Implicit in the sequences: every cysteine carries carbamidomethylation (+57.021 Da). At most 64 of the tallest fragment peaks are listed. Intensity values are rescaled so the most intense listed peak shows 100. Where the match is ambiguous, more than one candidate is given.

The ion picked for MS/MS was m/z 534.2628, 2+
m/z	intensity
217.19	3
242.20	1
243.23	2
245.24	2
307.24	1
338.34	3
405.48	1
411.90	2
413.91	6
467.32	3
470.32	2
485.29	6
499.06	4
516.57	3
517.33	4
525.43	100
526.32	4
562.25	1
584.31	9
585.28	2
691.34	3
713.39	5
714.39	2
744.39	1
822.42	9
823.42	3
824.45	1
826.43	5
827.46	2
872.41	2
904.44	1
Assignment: QILENYCK (99%)
Formula: C46H74N12O15S | Calculated monoisotopic mass: 1066.5117 Da | Explained intensity: 71% | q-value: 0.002 | Measured neutral mass: 1066.511 Da
Interpreted peaks:
| m/z | ion |
|---|---|
| 307.24 | y2 |
| 584.31 | y4 |
| 713.39 | y5 |
| 826.43 | y6 |
| 413.91 | y6++ |
| 338.34 | b3-NH3 |
| 467.32 | b4-NH3 |
| 525.43 | precursor-H2O++ |
| 585.28 | y4 isotope |
| 714.39 | y5 isotope |
| 827.46 | y6 isotope |

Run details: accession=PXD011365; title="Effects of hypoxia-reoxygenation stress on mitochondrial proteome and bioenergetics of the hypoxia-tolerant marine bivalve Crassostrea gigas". The biological material was derived from Magallana gigas. Proteins were cut into peptides with trypsin. The fragment scans are low resolution (about ±0.5 m/z).